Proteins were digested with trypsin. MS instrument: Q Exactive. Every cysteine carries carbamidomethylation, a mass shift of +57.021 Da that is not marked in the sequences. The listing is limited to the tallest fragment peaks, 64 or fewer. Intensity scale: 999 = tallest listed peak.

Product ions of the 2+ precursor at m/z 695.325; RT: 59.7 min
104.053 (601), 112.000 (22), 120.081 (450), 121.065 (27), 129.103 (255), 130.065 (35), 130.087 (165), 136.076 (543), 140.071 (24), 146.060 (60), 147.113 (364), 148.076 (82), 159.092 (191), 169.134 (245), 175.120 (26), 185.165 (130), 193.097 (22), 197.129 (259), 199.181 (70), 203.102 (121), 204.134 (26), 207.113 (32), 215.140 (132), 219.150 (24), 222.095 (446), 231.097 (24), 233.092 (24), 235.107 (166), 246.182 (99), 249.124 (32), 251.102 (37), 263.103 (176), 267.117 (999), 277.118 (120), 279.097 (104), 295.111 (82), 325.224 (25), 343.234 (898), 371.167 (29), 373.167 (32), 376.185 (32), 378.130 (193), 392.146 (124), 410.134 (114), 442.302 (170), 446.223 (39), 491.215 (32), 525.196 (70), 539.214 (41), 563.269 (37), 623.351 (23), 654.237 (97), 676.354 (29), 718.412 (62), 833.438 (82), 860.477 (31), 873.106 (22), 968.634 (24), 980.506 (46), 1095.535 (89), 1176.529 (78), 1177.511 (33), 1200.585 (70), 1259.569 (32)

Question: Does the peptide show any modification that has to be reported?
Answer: None to report.

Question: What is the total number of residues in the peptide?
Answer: Length: 11 residues.

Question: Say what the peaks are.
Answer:
  147.113 y1 +K
  246.182 y2 +V
  343.234 y3 +P
  442.302 y4 +V
  718.412 y6 +FE
  833.438 y7 +D
  980.506 y8 +F
  1095.535 y9 +D
  295.111 b2 +MY
  410.134 b3 +D
  129.103 y1-H2O
  130.087 y1-NH3
  325.224 y3-H2O
  267.117 a2
  169.134 internal VP-CO
  197.129 internal VP
  235.107 internal DF-CO
  249.124 internal FE-CO
  251.102 internal YD-CO
  263.103 internal DF
  277.118 internal FE
  279.097 internal YD
  376.185 internal FEV
  378.130 internal DFD
  392.146 internal DFE
  491.215 internal DFEV
  525.196 internal DFDF
  539.214 internal FDFE
  104.053 imm(M)
  120.081 imm(F)
  136.076 imm(Y)

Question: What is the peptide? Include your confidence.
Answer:
1. MYDFDFEVPVK | 99%

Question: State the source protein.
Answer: Iron-containing alcohol dehydrogenase (TPE_1963, S5ZP92, Treponema pedis), residues 5 to 15.

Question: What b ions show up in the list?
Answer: b2 and b3.

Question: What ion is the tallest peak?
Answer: Assignment for m/z 267.117: a2, i.e. the first 2 residues (MY), charge 1+, minus CO.